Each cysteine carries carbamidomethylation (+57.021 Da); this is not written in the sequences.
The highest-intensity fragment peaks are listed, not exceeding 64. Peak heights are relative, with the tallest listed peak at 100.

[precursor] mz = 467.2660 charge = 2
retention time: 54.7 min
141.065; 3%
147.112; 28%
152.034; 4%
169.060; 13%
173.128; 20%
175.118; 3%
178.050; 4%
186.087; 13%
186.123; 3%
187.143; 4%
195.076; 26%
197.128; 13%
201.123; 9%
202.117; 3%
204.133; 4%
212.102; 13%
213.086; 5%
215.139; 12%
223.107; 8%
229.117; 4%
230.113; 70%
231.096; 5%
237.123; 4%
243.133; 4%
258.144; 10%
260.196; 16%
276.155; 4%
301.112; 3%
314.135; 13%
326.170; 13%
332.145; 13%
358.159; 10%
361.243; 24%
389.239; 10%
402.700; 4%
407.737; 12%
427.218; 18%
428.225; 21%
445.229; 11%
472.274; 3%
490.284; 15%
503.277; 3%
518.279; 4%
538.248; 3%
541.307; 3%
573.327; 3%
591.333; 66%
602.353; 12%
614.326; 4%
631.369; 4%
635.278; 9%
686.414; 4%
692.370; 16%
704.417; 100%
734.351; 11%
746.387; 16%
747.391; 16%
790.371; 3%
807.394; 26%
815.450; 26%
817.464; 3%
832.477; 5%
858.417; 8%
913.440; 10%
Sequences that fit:
1. TQITETLK - 99%
Modifications: none
Calculated monoisotopic mass: 932.5179 Da
Precursor error: -0.4 ppm
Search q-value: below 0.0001
Protein match: Fibronectin type-III domain-containing protein (B9G79_13080, A0A1Z3NAC4)
Species: Bdellovibrio bacteriovorus
Neutral mass: 932.517 Da
Stretches of unproven order: none
Fragment matches:
147.112  y1
260.196  y2
361.243  y3
490.284  y4
591.333  y5
704.417  y6
832.477  y7
230.113  b2
472.274  y4-H2O
573.327  y5-H2O
815.450  y7-NH3
407.737  y7-H2O++
212.102  b2-H2O
213.086  b2-NH3
326.170  b3-NH3
427.218  b4-NH3
202.117  a2
187.143  internal IT-CO
197.128  internal IT-H2O
215.139  internal IT
231.096  internal TE
314.135  internal TET-H2O
332.145  internal TET
445.229  internal ITET
Likely also present: GQDLELEK (2+, m/z 466.24): b2 186.087, y2 276.155, b3 301.112, y3 389.239, y4 518.279, y5 631.369, y6 746.387

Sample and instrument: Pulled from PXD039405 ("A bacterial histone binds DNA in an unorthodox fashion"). Experimental condition: organism: Bdellovibrio bacteriovorus; material: cells; extract: whole cell extract; method: Q Exactive, HCD, 120 min gradient. Proteins were cut into peptides with trypsin. Note that fragmentation was by HCD.